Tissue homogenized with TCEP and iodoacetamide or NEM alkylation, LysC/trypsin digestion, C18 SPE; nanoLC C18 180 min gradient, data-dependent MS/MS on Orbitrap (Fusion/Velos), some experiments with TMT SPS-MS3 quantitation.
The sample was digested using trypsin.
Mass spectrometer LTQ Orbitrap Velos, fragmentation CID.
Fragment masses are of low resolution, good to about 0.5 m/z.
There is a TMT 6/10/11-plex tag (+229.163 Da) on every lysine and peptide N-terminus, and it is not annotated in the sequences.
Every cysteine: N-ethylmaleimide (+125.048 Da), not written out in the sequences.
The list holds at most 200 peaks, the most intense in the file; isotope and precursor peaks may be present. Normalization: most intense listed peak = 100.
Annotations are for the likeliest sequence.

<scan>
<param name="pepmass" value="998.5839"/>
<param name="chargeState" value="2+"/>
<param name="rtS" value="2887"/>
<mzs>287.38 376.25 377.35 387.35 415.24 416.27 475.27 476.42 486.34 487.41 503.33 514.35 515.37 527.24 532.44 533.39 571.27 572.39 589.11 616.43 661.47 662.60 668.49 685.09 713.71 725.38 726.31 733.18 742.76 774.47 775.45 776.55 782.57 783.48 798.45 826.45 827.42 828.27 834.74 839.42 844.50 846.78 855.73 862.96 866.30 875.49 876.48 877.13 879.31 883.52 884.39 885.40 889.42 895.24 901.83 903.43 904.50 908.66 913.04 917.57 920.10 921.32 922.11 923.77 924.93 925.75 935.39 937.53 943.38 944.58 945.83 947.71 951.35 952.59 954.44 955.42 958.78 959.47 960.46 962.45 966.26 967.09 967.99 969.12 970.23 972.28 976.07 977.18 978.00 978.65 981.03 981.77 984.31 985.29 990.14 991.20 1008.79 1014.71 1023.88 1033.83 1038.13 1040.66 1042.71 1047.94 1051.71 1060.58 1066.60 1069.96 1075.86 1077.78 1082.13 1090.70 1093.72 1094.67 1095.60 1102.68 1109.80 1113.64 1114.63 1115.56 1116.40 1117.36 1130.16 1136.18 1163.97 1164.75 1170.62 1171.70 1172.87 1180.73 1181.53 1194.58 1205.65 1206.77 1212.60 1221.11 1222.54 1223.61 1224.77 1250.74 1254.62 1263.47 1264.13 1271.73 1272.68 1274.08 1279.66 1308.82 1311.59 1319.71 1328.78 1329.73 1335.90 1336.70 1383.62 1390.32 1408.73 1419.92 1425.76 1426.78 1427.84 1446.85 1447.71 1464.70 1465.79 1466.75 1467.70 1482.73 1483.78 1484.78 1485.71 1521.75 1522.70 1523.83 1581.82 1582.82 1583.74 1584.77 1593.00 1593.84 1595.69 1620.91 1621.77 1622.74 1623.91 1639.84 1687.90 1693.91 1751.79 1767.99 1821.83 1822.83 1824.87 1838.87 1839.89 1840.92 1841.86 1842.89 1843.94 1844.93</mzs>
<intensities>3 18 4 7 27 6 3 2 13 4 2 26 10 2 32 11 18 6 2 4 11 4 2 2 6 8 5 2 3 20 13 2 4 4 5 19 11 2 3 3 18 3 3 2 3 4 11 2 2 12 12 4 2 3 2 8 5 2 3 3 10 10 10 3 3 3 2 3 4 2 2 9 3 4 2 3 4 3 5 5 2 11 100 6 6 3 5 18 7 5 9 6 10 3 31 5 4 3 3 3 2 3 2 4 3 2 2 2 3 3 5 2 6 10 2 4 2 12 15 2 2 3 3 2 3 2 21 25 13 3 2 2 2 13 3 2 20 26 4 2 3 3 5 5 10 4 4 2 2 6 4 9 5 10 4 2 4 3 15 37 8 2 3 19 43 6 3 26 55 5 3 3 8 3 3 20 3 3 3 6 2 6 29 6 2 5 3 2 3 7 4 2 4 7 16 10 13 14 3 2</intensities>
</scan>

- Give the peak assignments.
  376.25 y1; 475.27 y2; 532.44 y3; 661.47 y4; 774.47 y5; 903.43 y6; 1113.64 y8; 1170.62 y9; 1271.73 y10; 1328.78 y11; 1425.76 y12; 1482.73 y13; 1581.82 y14; 415.24 b2; 571.27 b4; 725.38 b6; 826.45 b7; 883.52 b8; 1222.54 b11; 1464.70 b13; 1521.75 b14; 1620.91 b15; 1408.73 y12-NH3; 1465.79 y13-NH3; 962.45 b9-H2O; 1205.65 b11-NH3; 1447.71 b13-NH3; 486.34 a3; 798.45 a7; 514.35 b3 or y3-H2O; 377.35 y1 isotope; 416.27 b2 isotope; 533.39 y3 isotope; 572.39 b4 isotope; 662.60 y4 isotope; 726.31 b6 isotope; 827.42 b7 isotope; 904.50 y6 isotope; 1466.75 y13-NH3 isotope

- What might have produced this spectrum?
  GQVGPGTGPLELEGVK (secure, 99%)